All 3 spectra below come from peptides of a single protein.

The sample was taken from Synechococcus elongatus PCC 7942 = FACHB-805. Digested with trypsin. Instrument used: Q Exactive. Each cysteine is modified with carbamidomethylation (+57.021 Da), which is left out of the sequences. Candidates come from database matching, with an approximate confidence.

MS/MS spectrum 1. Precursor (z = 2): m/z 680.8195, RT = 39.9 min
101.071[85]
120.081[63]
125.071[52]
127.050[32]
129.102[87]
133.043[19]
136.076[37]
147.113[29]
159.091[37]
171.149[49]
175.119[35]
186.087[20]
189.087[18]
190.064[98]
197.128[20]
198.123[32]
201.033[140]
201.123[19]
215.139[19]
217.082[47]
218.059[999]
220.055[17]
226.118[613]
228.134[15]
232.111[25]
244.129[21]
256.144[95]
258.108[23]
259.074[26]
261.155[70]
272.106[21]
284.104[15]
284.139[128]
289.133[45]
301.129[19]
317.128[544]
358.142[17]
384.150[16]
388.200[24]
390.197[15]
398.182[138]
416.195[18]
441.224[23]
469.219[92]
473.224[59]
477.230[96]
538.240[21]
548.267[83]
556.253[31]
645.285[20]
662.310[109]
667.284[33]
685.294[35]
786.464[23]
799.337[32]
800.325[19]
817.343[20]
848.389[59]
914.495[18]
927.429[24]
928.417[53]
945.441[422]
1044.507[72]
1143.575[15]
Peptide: GCVVPWNASENK
Posterior probability: 99%
Alternatives: n/a
Interpreted peaks: b2 at 218.06, b3 at 317.13, y8 at 945.44, b4-H2O at 398.18, internal PW at 284.14, y6 at 662.31, a2 at 190.06, y4 at 477.23, internal PW-CO at 256.14, internal PWNA at 469.22, y1-H2O at 129.10, y5 at 548.27, y9 at 1044.51, y2 at 261.16, y8^2 at 473.22, y7 at 848.39, y8-NH3 at 928.42, internal SE at 217.08, a3 at 289.13, immonium W at 159.09, internal PWNASE at 685.29, internal PWNAS at 556.25, y1 at 147.11, a4 at 388.20, y8-H2O at 927.43, y2-NH3 at 244.13, internal VP at 197.13, y6-NH3 at 645.29, internal NA at 186.09, immonium C(cam) at 133.04, internal WN at 301.13, b4 at 416.20, internal SE-CO at 189.09, y3 at 390.20, y10 at 1143.58

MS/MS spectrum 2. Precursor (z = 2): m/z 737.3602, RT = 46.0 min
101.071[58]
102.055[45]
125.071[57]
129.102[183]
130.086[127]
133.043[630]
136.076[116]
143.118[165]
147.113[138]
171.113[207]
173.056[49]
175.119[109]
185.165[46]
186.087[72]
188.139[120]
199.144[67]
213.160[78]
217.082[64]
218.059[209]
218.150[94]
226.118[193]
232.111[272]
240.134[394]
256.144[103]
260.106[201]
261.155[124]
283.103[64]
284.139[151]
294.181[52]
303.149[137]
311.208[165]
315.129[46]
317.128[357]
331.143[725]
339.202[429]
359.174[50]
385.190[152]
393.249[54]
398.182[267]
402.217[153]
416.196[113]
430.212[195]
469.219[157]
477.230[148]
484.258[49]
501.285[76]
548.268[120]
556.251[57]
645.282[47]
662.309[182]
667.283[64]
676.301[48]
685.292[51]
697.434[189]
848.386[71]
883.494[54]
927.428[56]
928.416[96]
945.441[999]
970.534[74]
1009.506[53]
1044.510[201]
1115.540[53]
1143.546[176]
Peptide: LGCVVPWNASENK
Posterior probability: 99%
Alternatives: n/a
Interpreted peaks: y8 at 945.44, b3 at 331.14, immonium C(cam) at 133.04, internal GCV at 317.13, internal PWN at 398.18, b2 at 171.11, y9 at 1044.51, b4 at 430.21, y1-H2O at 129.10, y6 at 662.31, a2 at 143.12, internal PWNA at 469.22, a4 at 402.22, y4 at 477.23, y1 at 147.11, a3 at 303.15, y1-NH3 at 130.09, y2 at 261.16, y5 at 548.27, internal GCVV at 416.20, y8-NH3 at 928.42, y7 at 848.39, internal PWNAS at 556.25, y8-H2O at 927.43, internal PWNASE at 685.29, internal CVV at 359.17, y6-NH3 at 645.28, immonium E at 102.06

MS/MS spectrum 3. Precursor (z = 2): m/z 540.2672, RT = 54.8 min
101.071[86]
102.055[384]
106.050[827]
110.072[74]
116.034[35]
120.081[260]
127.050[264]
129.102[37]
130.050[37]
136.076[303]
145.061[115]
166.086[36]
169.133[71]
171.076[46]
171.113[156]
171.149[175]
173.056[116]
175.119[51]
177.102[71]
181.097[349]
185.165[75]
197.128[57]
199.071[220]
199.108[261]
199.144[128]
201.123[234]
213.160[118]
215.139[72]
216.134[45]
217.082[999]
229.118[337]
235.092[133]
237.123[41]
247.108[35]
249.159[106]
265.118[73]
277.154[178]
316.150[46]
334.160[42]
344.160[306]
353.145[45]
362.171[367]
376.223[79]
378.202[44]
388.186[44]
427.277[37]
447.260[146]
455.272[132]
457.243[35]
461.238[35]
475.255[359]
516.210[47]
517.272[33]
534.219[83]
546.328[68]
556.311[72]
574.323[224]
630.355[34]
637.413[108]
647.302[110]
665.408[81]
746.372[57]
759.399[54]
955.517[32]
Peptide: GDPTYLVVES
Posterior probability: 99%
Alternatives: n/a
Interpreted peaks: y2-H2O at 217.08, y1 at 106.05, immonium E at 102.06, internal PTY at 362.17, internal PTYL at 475.26, internal PTY-H2O at 344.16, immonium Y at 136.08, internal PTYLV at 574.32, y2 at 235.09, b2 at 173.06, a2 at 145.06, b6 at 647.30, b5 at 534.22, internal YLV at 376.22, b7 at 746.37, b5-H2O at 516.21, y3-H2O at 316.15, b4-H2O at 353.15, internal TYL at 378.20, y3 at 334.16

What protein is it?
Cytochrome b6-f complex iron-sulfur subunit (petC, Q31NV7).

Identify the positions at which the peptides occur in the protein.
GDPTYLVVES (86-95), LGCVVPWNASENK (111-123), GCVVPWNASENK (112-123).

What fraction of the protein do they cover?
Residue count: 23 covered of 179 total (13%).